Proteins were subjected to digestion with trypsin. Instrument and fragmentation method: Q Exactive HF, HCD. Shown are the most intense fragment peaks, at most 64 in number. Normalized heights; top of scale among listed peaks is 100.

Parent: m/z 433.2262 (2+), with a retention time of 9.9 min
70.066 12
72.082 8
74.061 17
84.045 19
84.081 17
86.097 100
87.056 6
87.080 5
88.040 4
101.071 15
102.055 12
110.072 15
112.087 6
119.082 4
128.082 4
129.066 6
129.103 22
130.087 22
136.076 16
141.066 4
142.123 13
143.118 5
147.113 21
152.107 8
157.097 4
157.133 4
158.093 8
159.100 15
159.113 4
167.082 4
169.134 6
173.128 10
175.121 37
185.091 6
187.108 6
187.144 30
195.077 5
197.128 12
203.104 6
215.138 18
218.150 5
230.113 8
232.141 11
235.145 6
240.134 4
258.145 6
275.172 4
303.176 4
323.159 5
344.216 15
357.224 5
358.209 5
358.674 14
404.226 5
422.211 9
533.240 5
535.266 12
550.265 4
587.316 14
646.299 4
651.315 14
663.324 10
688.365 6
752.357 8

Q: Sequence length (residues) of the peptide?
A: A total of 7 residues.

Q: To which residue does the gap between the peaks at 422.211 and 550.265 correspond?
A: Spacing 128.054 -> glutamine (Q), residue mass 128.059.

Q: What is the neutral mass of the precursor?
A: Subtract 1.00728 from the m/z and multiply the result by 2: 864.438 Da.

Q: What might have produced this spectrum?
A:
1. LTTQM[Oxidation]QK	very strong

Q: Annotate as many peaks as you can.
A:
y1+	147.113
y2+	275.172
y3+	422.211
y4+	550.265
y5+	651.315
y6+	752.357
b2+	215.138
y1-H2O+	129.103
y1-NH3+	130.087
y2-NH3+	258.145
y3-CH4SO+	358.209
y4-NH3+	533.240
y5-CH4SO+	587.316
y6-CH4SO+	688.365
b2-H2O+	197.128
a2+	187.144
immonium T	74.061
immonium Q-NH3	84.045
immonium K-NH3	84.081
immonium L/I	86.097
immonium Q	101.071

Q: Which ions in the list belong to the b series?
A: b2.

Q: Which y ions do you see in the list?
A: y1, y2, y3, y4, y5 and y6.